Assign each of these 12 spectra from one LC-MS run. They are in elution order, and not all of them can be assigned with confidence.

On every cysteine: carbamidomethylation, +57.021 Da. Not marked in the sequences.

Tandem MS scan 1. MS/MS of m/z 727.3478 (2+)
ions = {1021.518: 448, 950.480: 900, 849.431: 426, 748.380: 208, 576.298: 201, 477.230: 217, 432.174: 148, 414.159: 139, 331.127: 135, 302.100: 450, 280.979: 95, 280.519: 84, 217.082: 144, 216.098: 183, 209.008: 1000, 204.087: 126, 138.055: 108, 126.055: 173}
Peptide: TDNTATTTAVGDSAK picked at isotope +1 - confident
Elemental formula: C57H97N17O27
Ions assigned:
| m/z | ion |
|---|---|
| 216.098 | int(NT) |
| 217.082 | b2+ |
| 331.127 | b3+ |
| 414.159 | b4-H2O+ |
| 432.174 | b4+ |
| 477.230 | y5+ |
| 576.298 | y6+ |
| 748.380 | y8+ |
| 849.431 | y9+ |
| 950.480 | y10+ |
| 1021.518 | y11+ |

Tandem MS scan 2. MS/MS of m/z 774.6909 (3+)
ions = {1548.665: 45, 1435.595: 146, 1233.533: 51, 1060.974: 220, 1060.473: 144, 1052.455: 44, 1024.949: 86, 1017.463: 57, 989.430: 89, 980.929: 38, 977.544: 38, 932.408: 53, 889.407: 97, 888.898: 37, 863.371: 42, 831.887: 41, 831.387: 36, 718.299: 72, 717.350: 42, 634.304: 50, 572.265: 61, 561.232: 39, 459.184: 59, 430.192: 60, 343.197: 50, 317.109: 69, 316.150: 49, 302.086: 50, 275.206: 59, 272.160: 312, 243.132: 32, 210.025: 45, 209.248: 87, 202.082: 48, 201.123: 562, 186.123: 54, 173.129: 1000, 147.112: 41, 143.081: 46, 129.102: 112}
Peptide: SLAANSDIISDNQQNDDDEKK picked at isotope +2 - confident
Elemental formula: C92H150N28O42
Source protein: Integral membrane protein (BSQ49_11130, A0A3S6QSG4)
Position in protein: 233-253
Ions assigned:
| m/z | ion |
|---|---|
| 129.102 | y1-H2O+ |
| 143.081 | int(AA) |
| 147.112 | y1+ |
| 173.129 | a2+ |
| 201.123 | b2+ |
| 202.082 | int(NS) |
| 272.160 | b3+ |
| 275.206 | y2+ |
| 316.150 | int(SDI) |
| 317.109 | int(NSD) |
| 343.197 | b4+ |
| 430.192 | int(NSDI) |
| 634.304 | y5+ |
| 718.299 | y12++ |
| 831.387 | y14++ |
| 831.887 | y14++ isotope |
| 863.371 | y7+ |
| 888.898 | y15++ |
| 889.407 | y15++ isotope |
| 932.408 | y16++ |
| 980.929 | y17-NH3++ |
| 989.430 | y17++ |
| 1024.949 | y18++ |
| 1060.473 | y19++ |
| 1060.974 | y19++ isotope |
| 1233.533 | y10+ |
| 1435.595 | y12+ |
| 1548.665 | y13+ |

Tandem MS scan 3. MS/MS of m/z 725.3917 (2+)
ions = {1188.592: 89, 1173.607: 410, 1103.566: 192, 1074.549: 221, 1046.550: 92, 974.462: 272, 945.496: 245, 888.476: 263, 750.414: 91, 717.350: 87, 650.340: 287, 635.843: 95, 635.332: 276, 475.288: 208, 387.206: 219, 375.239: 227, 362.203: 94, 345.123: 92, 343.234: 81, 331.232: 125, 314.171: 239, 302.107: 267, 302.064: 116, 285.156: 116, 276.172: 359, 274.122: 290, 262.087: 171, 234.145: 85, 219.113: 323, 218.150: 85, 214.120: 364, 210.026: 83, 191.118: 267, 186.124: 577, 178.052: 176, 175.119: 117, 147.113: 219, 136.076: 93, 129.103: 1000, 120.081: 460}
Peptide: FKVADENAVIQSK picked at isotope +1 - confident
Elemental formula: C64H105N17O21
Source protein: Protein translocase subunit SecA (secA, A0A3Q8C8Y9)
Position in protein: 561-573
Ions assigned:
| m/z | ion |
|---|---|
| 120.081 | Imm-F |
| 129.103 | y1-H2O+ |
| 147.113 | y1+ |
| 234.145 | y2+ |
| 276.172 | b2+ |
| 285.156 | int(NAV) |
| 362.203 | y3+ |
| 375.239 | b3+ |
| 475.288 | y4+ |
| 888.476 | y8+ |
| 1074.549 | y10+ |
| 1173.607 | y11+ |

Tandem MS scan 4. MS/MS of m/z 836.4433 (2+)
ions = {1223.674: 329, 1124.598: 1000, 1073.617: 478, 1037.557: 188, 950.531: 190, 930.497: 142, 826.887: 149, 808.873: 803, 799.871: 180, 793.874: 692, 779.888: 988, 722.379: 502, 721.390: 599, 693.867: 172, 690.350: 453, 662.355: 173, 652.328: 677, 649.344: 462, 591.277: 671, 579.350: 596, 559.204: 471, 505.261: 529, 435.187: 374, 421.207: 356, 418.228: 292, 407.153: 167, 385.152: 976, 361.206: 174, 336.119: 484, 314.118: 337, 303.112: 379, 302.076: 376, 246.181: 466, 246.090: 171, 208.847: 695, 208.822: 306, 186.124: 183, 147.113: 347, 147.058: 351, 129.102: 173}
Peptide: INGYVSSTKPLSYGGK picked at isotope +1 - possible or IN[Deamidated]GYVSSTKPLSYGGK - possible
Source protein: Aminopeptidase (BSQ49_02195, A0A3Q8CCB8)
Position in protein: 262-277
Ions assigned (first sequence):
| m/z | ion |
|---|---|
| 129.102 | y1-H2O+ |
| 147.113 | y1+ |
| 186.124 | y2-H2O+ |
| 693.867 | y13++ |
| 721.390 | y7+ |
| 722.379 | y14++ |
| 950.531 | y9+ |
| 1037.557 | y10+ |
| 1124.598 | y11+ |
| 1223.674 | y12+ |

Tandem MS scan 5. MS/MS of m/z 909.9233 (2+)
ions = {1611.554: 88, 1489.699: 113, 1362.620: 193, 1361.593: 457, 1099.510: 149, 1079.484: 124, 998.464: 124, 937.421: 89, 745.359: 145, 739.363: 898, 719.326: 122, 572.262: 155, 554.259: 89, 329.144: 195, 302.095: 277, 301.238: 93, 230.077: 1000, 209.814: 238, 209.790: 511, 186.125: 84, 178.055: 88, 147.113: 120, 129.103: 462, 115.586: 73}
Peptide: DNVKDFTMQPSGSTYK picked at isotope +1 - confident
Elemental formula: C78H120N20O28S
Source protein: ATP-dependent zinc metalloprotease FtsH (ftsH, A0A3S6QMJ7)
Position in protein: 53-68
Ions assigned:
| m/z | ion |
|---|---|
| 129.103 | y1-H2O+ |
| 147.113 | y1+ |
| 230.077 | b2+ |
| 329.144 | b3+ |
| 554.259 | b5-H2O+ |
| 572.262 | b5+ |
| 719.326 | b6+ |
| 739.363 | y7+ |
| 745.359 | y13++ |
| 998.464 | y9+ |
| 1079.484 | b9+ |
| 1099.510 | y10+ |
| 1361.593 | y12+ |
| 1489.699 | y13+ |

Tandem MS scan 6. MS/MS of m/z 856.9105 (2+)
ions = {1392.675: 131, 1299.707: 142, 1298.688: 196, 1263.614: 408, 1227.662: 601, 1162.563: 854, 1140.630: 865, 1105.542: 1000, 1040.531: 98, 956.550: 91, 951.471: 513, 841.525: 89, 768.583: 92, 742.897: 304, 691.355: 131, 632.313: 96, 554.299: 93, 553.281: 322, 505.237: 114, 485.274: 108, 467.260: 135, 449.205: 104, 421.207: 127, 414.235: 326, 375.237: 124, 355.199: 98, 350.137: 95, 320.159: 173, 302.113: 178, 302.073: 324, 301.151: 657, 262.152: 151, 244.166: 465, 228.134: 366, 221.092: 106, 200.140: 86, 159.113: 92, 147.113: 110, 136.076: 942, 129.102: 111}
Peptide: VGYETGPGPYGQMLSR picked at isotope +1 - confident
Elemental formula: C75H114N20O24S
Source protein: Aldo/keto reductase (BSQ49_00980, A0A3Q8CL37)
Position in protein: 98-113
Ions assigned:
| m/z | ion |
|---|---|
| 129.102 | a2+ |
| 136.076 | Imm-Y |
| 221.092 | int(GY) |
| 262.152 | y2+ |
| 320.159 | b3+ |
| 350.137 | int(GYE) |
| 375.237 | y3+ |
| 421.207 | a4+ |
| 449.205 | b4+ |
| 553.281 | y10++ |
| 632.313 | y12++ |
| 691.355 | y6+ |
| 951.471 | y8+ |
| 1105.542 | y10+ |
| 1162.563 | y11+ |
| 1263.614 | y12+ |
| 1392.675 | y13+ |

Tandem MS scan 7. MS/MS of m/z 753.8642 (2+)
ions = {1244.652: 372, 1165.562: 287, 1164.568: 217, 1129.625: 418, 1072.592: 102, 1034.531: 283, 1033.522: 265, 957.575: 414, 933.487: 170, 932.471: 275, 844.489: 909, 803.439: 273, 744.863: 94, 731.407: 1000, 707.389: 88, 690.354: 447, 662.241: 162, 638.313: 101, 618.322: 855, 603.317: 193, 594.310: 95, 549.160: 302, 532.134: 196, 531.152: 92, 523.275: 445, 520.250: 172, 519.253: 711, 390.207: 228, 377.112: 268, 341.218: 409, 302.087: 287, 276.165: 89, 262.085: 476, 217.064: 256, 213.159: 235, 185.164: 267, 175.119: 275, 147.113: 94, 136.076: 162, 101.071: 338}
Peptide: M[Oxidation]NDGDILLVENTR picked at isotope +1 - confident
Elemental formula: C61H104N18O24S
Source protein: Phosphoglycerate kinase (pgk, A0A3Q8CQ30)
Position in protein: 107-119
Ions assigned:
| m/z | ion |
|---|---|
| 175.119 | y1+ |
| 185.164 | int(LV-CO) |
| 213.159 | int(LV) |
| 262.085 | b2+ |
| 276.165 | y2+ |
| 377.112 | b3+ |
| 390.207 | y3+ |
| 519.253 | y4+ |
| 531.152 | b5-H2O+ |
| 532.134 | b5-NH3+ |
| 549.160 | b5+ |
| 618.322 | y5+ |
| 662.241 | b6+ |
| 731.407 | y6+ |
| 744.863 | p-NH3++ |
| 844.489 | y7+ |
| 957.575 | y8+ |
| 1072.592 | y9+ |
| 1129.625 | y10+ |
| 1244.652 | y11+ |

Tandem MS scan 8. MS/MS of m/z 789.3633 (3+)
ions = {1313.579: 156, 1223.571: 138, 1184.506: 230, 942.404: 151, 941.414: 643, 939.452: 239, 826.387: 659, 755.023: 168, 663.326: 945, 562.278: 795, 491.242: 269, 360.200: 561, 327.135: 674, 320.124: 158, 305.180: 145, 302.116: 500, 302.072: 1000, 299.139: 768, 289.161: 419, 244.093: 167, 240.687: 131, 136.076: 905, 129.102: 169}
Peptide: YYVDKGAAALEDQDYTAMAGGR picked at isotope +1 - probable
Elemental formula: C102H153N27O36S
Source protein: Succinate-semialdehyde dehydrogenase (BSQ49_09755, A0A3Q8CAE4)
Position in protein: 93-114
Ions assigned:
| m/z | ion |
|---|---|
| 136.076 | Imm-Y |
| 244.093 | int(DQ) |
| 289.161 | y3+ |
| 299.139 | a2+ |
| 327.135 | b2+ |
| 360.200 | y4+ |
| 491.242 | y5+ |
| 562.278 | y6+ |
| 663.326 | y7+ |
| 826.387 | y8+ |
| 939.452 | b9+ |
| 941.414 | y9+ |
| 1184.506 | y11+ |

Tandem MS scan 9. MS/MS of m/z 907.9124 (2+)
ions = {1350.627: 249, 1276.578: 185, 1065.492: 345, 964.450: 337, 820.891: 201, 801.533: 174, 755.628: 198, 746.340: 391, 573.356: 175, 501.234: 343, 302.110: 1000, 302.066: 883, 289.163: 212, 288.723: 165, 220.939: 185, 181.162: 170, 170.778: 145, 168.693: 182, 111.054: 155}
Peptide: SFTEN[Deamidated]GLTFAGTSPDNR - probable
Elemental formula: C77H115N21O30
Source protein: CTP synthase (pyrG, A0A3S6QNI2)
Position in protein: 473-489
Ions assigned:
| m/z | ion |
|---|---|
| 289.163 | y2+ |
| 501.234 | y4+ |
| 746.340 | y7+ |
| 964.450 | y9+ |
| 1065.492 | y10+ |
| 1350.627 | y13+ |

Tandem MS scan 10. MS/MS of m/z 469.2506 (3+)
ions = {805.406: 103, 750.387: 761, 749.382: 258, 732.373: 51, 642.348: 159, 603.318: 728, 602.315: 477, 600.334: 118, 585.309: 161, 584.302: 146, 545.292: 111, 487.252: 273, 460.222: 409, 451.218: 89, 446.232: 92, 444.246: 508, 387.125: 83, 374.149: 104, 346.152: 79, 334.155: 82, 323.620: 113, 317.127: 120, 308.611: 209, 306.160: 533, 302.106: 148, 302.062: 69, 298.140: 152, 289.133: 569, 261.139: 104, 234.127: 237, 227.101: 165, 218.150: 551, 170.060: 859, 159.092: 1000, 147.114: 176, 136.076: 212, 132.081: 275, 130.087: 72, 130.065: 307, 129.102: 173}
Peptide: KDGILDYLGPDAK picked at isotope +1 - probable
Elemental formula: C63H101N15O21
Source protein: S-adenosylmethionine synthase (metK, A0A3Q8CXU8)
Position in protein: 164-176
Ions assigned:
| m/z | ion |
|---|---|
| 129.102 | y1-H2O+ |
| 130.087 | y1-NH3+ |
| 136.076 | Imm-Y |
| 147.114 | y1+ |
| 218.150 | y2+ |
| 227.101 | b2-NH3+ |
| 487.252 | y5+ |
| 600.334 | y6+ |
| 642.348 | b6+ |
| 805.406 | b7+ |

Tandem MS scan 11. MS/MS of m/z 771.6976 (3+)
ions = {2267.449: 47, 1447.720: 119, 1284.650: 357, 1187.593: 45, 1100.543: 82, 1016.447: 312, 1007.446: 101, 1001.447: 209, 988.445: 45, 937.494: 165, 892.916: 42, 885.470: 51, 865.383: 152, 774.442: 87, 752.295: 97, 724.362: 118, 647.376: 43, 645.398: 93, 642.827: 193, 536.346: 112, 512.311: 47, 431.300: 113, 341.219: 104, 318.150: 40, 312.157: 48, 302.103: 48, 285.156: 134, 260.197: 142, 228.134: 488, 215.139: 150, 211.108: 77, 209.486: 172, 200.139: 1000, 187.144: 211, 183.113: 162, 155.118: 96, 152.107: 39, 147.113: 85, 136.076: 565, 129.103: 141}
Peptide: LTDSMM[Oxidation]GIYPSYYEVDGVKK picked at isotope +1 - possible or LTDSM[Oxidation]MGIYPSYYEVDGVKK picked at isotope +1 - possible
Source protein: Aminopeptidase (BSQ49_00620, A0A3S6QR89)
Position in protein: 94-113
Ions assigned (first sequence):
| m/z | ion |
|---|---|
| 129.103 | y1-H2O+ |
| 136.076 | Imm-Y |
| 147.113 | y1+ |
| 187.144 | a2+ |
| 215.139 | b2+ |
| 312.157 | b3-H2O+ |
| 318.150 | int(M[Oxidation]GI) |
| 431.300 | y4+ |
| 642.827 | y11++ |
| 645.398 | y6+ |
| 724.362 | y12++ |
| 752.295 | b7+ |
| 774.442 | y7+ |
| 865.383 | b8+ |
| 937.494 | y8+ |
| 1187.593 | y10+ |
| 1284.650 | y11+ |
| 1447.720 | y12+ |

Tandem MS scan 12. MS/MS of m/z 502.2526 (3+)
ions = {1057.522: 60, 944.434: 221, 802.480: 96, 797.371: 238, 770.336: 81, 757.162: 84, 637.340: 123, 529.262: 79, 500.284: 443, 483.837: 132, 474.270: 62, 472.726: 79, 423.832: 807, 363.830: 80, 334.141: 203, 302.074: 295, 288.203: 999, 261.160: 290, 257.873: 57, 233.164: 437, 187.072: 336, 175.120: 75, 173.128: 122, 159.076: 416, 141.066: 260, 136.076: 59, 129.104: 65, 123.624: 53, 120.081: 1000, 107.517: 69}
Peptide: GEFLIFCHPDIR picked at isotope +1 - confident
Elemental formula: C69H102N18O18S
Source protein: Streptomycin biosynthesis protein StrF domain-containing protein (BSQ49_03985, A0A3S6QN82)
Position in protein: 66-77
Ions assigned:
| m/z | ion |
|---|---|
| 120.081 | Imm-F |
| 159.076 | a2+ |
| 175.120 | y1+ |
| 187.072 | b2+ |
| 233.164 | int(FL-CO) |
| 261.160 | int(FL) |
| 288.203 | y2+ |
| 334.141 | b3+ |
| 472.726 | y7++ |
| 500.284 | y4+ |
| 529.262 | y8++ |
| 637.340 | y5+ |
| 797.371 | y6+ |
| 944.434 | y7+ |
| 1057.522 | y8+ |

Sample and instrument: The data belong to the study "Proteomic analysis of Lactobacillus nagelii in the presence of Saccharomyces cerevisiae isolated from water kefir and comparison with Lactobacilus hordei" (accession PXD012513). Sample details: organism: Liquorilactobacillus hordei; strain: TMW 1.1822; material: whole culture cells; treatment: none (single culture); time: 10 hour; medium: water kefir medium. Proteins were subjected to digestion with trypsin. Recorded with HCD fragmentation (instrument: Q Exactive HF).